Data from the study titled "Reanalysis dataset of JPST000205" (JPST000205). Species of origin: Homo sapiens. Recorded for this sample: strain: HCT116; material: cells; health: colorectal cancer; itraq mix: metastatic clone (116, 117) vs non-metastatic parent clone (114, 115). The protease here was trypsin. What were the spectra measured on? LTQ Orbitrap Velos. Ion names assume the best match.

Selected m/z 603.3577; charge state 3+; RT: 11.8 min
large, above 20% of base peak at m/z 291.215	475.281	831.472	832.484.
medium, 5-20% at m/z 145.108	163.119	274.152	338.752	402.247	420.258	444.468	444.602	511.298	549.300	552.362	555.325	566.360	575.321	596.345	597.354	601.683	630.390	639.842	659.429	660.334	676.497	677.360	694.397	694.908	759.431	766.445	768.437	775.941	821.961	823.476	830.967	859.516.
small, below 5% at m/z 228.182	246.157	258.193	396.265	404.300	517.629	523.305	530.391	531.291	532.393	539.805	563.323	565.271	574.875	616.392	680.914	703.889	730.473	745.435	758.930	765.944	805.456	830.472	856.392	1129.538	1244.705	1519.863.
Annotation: {"y1 +K[+144.1021]": 291.215, "y2 +E": 420.258, "y3 +E": 549.300, "y4 +Q": 677.360, "y5²⁺ +K[+144.1021]": 475.281, "y6²⁺ +E": 539.805, "y7²⁺ +A": 575.321, "y8²⁺ +E": 639.842, "y9²⁺ +K[+144.1021]": 775.941, "y9³⁺": 517.629, "b1 +[+144.1021]-L": 258.193, "b2 +K[+144.1021]": 530.391, "b3 +E": 659.429, "b4 +A": 730.473, "b5 +E": 859.516, "b6²⁺ +K[+144.1021]": 566.360, "b7²⁺ +Q": 630.390, "b8²⁺ +E": 694.908, "b9²⁺ +E": 759.431, "y2-H2O": 402.247, "y3-H2O": 531.291, "y4-NH3": 660.334, "p-H2O³⁺": 597.354, "cleaved tag": 145.108}
Top candidate: [+144.1021]-LK[+144.1021]EAEK[+144.1021]QEEK[+144.1021] (0.99)
Formula: C68[13C]12H138N18[15N]4O24
Backbone bonds with an ion: 9 of 9
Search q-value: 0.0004
Residues the ladder does not order: none